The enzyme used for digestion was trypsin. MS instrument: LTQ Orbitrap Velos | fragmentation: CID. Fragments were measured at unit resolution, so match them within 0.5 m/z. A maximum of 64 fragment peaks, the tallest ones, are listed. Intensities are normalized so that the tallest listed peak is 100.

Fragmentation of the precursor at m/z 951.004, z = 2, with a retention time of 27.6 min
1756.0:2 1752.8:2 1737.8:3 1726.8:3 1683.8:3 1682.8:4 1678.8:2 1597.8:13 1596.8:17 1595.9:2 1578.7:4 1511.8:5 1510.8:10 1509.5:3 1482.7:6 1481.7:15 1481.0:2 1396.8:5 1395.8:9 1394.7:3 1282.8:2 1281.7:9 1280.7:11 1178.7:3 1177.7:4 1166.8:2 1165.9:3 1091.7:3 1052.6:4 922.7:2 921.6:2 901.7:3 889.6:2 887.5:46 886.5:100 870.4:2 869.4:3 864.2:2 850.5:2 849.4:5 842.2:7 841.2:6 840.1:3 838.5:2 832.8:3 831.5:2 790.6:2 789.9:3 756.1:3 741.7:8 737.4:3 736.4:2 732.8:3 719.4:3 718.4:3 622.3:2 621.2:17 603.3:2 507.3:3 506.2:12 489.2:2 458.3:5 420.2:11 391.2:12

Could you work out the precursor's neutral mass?
The calculation (m/z − 1.00728) × 2 returns 1899.993 Da.

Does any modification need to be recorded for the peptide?
Yes. To be listed: an iTRAQ 8-plex tag on the N-terminus and an iTRAQ 8-plex tag on K4.

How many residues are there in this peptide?
A total of 11 residues.

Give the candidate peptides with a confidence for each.
1. (itraq8)-DSIK(itraq8)LDDDSER (99%)

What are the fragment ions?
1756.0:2 [?] 1752.8:2 [?] 1737.8:3 [?] 1726.8:3 [b10+] 1683.8:3 [?] 1682.8:4 [?] 1678.8:2 [?] 1597.8:13 [?] 1596.8:17 [?] 1595.9:2 [?] 1578.7:4 [?] 1511.8:5 [b8+ 13C] 1510.8:10 [b8+] 1509.5:3 [?] 1482.7:6 [y10+ 13C] 1481.7:15 [y10+] 1481.0:2 [?] 1396.8:5 [b7+ 13C] 1395.8:9 [b7+] 1394.7:3 [y9+] 1282.8:2 [?] 1281.7:9 [?] 1280.7:11 [b6+] 1178.7:3 [?] 1177.7:4 [?] 1166.8:2 [?] 1165.9:3 [?] 1091.7:3 [?] 1052.6:4 [b4+] 922.7:2 [?] 921.6:2 [?] 901.7:3 [?] 889.6:2 [?] 887.5:46 [?] 886.5:100 [?] 870.4:2 [?] 869.4:3 [?] 864.2:2 [?] 850.5:2 [y7+ 13C] 849.4:5 [y7+] 842.2:7 [?] 841.2:6 [?] 840.1:3 [?] 838.5:2 [?] 832.8:3 [?] 831.5:2 [?] 790.6:2 [?] 789.9:3 [?] 756.1:3 [?] 741.7:8 [y10++] 737.4:3 [?] 736.4:2 [?] 732.8:3 [?] 719.4:3 [?] 718.4:3 [?] 622.3:2 [y5+ 13C] 621.2:17 [y5+] 603.3:2 [?] 507.3:3 [b2+] 506.2:12 [y4+] 489.2:2 [?] 458.3:5 [?] 420.2:11 [b1+] 391.2:12 [y3+]

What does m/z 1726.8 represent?
Peak m/z 1726.8 -> b10+: the first 10 residues (DSIKLDDDSE), charge 1+.

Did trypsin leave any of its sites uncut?
The enzyme failed to cut after K4, giving a count of 1.